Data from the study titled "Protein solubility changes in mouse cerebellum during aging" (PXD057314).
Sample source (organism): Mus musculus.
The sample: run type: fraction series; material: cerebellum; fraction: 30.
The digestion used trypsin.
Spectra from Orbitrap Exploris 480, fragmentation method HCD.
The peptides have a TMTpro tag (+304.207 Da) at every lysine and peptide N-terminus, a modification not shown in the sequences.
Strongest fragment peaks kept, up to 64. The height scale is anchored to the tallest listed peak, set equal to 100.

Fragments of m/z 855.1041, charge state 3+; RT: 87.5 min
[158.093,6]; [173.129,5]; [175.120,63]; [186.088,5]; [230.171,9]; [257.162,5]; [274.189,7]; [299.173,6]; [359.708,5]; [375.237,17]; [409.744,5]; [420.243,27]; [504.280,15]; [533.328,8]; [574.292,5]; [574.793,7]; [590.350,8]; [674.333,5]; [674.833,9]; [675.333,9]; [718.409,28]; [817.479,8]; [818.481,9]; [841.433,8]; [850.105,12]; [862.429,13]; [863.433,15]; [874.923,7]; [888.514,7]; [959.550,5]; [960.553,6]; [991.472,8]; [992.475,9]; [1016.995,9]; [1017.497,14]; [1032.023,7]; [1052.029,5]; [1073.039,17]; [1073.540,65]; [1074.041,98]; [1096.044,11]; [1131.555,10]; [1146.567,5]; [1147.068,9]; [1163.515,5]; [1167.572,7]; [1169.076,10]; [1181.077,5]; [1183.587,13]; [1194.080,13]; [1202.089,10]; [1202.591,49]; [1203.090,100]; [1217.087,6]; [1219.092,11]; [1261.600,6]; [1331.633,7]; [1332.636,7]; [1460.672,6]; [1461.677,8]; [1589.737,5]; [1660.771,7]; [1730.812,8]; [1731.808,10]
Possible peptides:
  DLGQVAAQEAEREGATEETVR - secure
PTMs: only the fixed ones
Molecular formula: C99[13C]7H176N30[15N]2O41
Mass error: +2.3 ppm
Share of listed intensity explained: 30%
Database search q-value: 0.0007
From protein: Methylthioribose-1-phosphate isomerase (Mri1, Q9CQT1)
Assignments:
[158.093,6] [y1-NH3+]; [173.129,5] [n/a]; [175.120,63] [y1+]; [186.088,5] [n/a]; [230.171,9] [n/a]; [257.162,5] [y2-NH3+]; [274.189,7] [y2+]; [299.173,6] [internal LGQ]; [359.708,5] [n/a]; [375.237,17] [y3+]; [409.744,5] [n/a]; [420.243,27] [b1+]; [504.280,15] [y4+]; [533.328,8] [b2+]; [574.292,5] [y10++]; [574.793,7] [n/a]; [590.350,8] [b3+]; [674.333,5] [y12++]; [674.833,9] [n/a]; [675.333,9] [n/a]; [718.409,28] [b4+]; [817.479,8] [b5+]; [818.481,9] [n/a]; [841.433,8] [n/a]; [850.105,12] [n/a]; [862.429,13] [y8+]; [863.433,15] [y8+ M+1]; [874.923,7] [n/a]; [888.514,7] [b6+]; [959.550,5] [b7+]; [960.553,6] [b7+ M+1]; [991.472,8] [y9+]; [992.475,9] [y9+ M+1]; [1016.995,9] [n/a]; [1017.497,14] [n/a]; [1032.023,7] [n/a]; [1052.029,5] [n/a]; [1073.039,17] [n/a]; [1073.540,65] [n/a]; [1074.041,98] [n/a]; [1096.044,11] [n/a]; [1131.555,10] [n/a]; [1146.567,5] [n/a]; [1147.068,9] [n/a]; [1163.515,5] [n/a]; [1167.572,7] [n/a]; [1169.076,10] [n/a]; [1181.077,5] [n/a]; [1183.587,13] [n/a]; [1194.080,13] [n/a]; [1202.089,10] [n/a]; [1202.591,49] [n/a]; [1203.090,100] [n/a]; [1217.087,6] [n/a]; [1219.092,11] [n/a]; [1261.600,6] [n/a]; [1331.633,7] [n/a]; [1332.636,7] [n/a]; [1460.672,6] [n/a]; [1461.677,8] [n/a]; [1589.737,5] [n/a]; [1660.771,7] [n/a]; [1730.812,8] [n/a]; [1731.808,10] [n/a]